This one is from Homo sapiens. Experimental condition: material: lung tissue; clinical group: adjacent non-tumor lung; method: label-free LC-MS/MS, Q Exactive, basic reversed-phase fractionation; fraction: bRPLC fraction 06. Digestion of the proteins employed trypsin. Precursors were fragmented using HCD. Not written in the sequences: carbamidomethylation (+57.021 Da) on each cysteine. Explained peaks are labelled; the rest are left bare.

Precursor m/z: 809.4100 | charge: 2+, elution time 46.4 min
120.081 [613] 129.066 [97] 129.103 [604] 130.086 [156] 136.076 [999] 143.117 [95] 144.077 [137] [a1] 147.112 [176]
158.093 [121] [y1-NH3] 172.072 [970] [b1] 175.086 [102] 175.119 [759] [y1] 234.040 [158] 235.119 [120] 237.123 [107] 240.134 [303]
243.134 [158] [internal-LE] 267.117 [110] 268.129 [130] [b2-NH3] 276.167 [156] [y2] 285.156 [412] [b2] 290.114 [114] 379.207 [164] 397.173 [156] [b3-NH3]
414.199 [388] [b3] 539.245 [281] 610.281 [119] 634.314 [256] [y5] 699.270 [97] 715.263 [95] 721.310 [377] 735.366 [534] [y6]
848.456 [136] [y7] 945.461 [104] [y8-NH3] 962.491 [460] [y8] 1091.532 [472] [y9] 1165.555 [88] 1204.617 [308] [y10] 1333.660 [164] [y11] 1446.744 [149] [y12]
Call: [+43.0058]-QLELENLTTQETR [very strong, 99%]
Mods: carbamylation on the N-terminus
Cleavages seen: 10 of 12
Source protein: Tyrosine-protein phosphatase non-receptor type 1 (PTPN1, P18031)
Measured neutral mass: 1616.805 Da
Order not fixed by the main ion series: T9-E11